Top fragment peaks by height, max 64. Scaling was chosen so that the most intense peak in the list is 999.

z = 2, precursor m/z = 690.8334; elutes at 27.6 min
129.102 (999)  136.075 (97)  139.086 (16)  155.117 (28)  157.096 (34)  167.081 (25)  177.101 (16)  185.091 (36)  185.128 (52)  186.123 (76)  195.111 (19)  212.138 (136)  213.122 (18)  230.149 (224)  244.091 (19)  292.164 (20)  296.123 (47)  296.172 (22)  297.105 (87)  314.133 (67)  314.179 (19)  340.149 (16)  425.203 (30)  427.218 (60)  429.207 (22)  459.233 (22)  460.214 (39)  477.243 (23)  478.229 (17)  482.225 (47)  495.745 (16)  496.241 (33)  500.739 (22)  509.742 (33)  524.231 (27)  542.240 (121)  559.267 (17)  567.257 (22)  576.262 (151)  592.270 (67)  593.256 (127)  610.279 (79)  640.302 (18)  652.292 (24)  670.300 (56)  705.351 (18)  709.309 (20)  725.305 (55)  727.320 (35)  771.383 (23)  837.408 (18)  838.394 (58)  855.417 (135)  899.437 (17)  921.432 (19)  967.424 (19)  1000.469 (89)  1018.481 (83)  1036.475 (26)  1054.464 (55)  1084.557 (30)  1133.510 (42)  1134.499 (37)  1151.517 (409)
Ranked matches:
1. TKPSELDQGKYD: 0.99
Mods: none; Formula: C59H93N15O23; Monoisotopic mass: 1379.6569 Da; Observed mass: 1379.652 Da
Assignments: 136.075 [Imm-Y]; 157.096 [internal-PS-CO]; 167.081 [internal-PS-H2O]; 185.091 [internal-PS]; 186.123 [internal-GK]; 212.138 [b2-H2O]; 213.122 [b2-NH3]; 230.149 [b2]; 244.091 [internal-DQ]; 292.164 [internal-KY]; 296.123 [internal-PSE-H2O]; 297.105 [y2]; 314.133 [internal-PSE]; 314.179 [internal-QGK]; 425.203 [y3]; 427.218 [internal-PSEL]; 429.207 [internal-DQGK]; 477.243 [internal-QGKY]; 482.225 [y4]; 542.240 [internal-PSELD]; 567.257 [y10-H2O(2+)]; 576.262 [y10(2+)]; 592.270 [y5-H2O]; 593.256 [y5-NH3]; 610.279 [y5]; 640.302 [y11(2+)]; 670.300 [internal-PSELDQ]; 725.305 [y6]; 771.383 [b7]; 838.394 [y7]; 899.437 [b8]; 967.424 [y8]; 1054.464 [y9]; 1084.557 [b10]; 1133.510 [y10-H2O]; 1134.499 [y10-NH3]; 1151.517 [y10]

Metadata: This one is from Homo sapiens. Fragmentation type: HCD.